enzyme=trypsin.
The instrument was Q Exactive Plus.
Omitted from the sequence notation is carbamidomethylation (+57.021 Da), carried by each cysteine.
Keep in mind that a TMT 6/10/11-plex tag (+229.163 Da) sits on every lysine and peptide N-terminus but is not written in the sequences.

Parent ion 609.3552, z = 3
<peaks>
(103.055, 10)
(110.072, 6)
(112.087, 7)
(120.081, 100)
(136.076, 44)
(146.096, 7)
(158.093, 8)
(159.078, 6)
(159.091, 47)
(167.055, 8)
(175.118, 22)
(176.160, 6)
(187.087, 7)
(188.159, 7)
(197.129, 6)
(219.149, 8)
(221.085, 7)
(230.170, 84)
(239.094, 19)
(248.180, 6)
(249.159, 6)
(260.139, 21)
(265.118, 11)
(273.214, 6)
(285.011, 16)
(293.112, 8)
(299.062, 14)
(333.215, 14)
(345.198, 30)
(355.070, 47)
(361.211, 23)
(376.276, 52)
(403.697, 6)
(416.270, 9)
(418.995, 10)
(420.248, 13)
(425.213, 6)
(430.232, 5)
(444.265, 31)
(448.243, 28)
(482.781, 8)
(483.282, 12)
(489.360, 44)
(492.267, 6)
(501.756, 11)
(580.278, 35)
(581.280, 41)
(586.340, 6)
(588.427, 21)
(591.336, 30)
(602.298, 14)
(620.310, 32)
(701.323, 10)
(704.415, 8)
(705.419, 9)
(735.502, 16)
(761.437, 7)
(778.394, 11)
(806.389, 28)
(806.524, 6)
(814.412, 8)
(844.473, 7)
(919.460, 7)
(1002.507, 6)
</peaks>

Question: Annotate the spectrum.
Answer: 376.276: y1+ +K, 489.360: y2+ +L, 588.427: y3+ +V, 735.502: y4+ +F, 806.524: y5+ +A, 345.198: b1+ +D, 620.310: b4+ +SST, 806.389: b5+ +W, 602.298: b4-H2O+, 1002.507: b7-H2O+, 778.394: a5+, 120.081: immonium F, 159.091: immonium W, 230.170: cleaved tag

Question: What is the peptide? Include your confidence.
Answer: DSSTWLTAFVLK
Assignment confidence: 0.99
Further peaks fit a co-eluting peptide: DVFLGTFLYEYAR (3+, m/z 608.33): 175.118: y1+, 444.265: b2+, 591.336: b3+, 701.323: y5+, 704.415: b4+, 761.437: b5+, 814.412: y6+